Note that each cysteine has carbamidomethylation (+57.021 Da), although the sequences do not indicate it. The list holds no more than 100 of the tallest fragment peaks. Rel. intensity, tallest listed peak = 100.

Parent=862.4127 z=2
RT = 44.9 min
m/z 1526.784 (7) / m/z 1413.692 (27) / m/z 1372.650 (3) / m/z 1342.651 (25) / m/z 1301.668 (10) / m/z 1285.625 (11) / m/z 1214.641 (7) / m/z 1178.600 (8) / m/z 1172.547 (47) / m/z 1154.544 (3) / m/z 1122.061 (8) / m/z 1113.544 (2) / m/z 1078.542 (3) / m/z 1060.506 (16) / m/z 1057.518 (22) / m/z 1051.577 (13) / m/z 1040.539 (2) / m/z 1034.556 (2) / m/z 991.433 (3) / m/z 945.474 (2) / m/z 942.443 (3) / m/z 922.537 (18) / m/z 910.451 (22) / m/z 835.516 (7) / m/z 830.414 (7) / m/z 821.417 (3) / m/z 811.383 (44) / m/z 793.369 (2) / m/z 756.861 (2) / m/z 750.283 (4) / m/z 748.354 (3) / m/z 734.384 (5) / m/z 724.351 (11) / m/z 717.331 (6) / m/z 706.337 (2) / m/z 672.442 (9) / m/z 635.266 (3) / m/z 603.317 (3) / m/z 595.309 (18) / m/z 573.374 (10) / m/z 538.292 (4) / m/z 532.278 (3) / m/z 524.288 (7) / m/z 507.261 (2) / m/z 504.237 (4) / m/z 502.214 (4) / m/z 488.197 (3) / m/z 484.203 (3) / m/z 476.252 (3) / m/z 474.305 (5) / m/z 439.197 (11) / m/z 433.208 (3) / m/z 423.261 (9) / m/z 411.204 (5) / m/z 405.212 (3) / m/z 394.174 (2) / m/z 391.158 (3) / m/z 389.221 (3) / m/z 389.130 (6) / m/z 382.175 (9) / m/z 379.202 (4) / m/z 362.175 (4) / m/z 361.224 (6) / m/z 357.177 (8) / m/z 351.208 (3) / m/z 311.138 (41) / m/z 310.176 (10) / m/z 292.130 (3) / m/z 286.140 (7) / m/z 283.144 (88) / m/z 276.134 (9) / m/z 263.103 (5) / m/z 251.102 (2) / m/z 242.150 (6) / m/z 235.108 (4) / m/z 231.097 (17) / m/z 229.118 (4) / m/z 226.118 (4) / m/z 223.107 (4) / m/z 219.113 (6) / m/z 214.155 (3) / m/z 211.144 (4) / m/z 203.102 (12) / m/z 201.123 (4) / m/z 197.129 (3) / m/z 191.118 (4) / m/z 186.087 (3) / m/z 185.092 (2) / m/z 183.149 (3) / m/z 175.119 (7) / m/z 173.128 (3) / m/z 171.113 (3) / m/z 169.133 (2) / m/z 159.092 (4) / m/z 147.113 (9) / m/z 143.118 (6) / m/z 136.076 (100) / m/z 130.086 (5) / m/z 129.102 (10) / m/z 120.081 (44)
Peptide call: not identified
Precursor neutral mass: 1722.811 Da

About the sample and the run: Proteins were digested with trypsin. The instrument in this experiment was Q Exactive HF; ions were fragmented by HCD.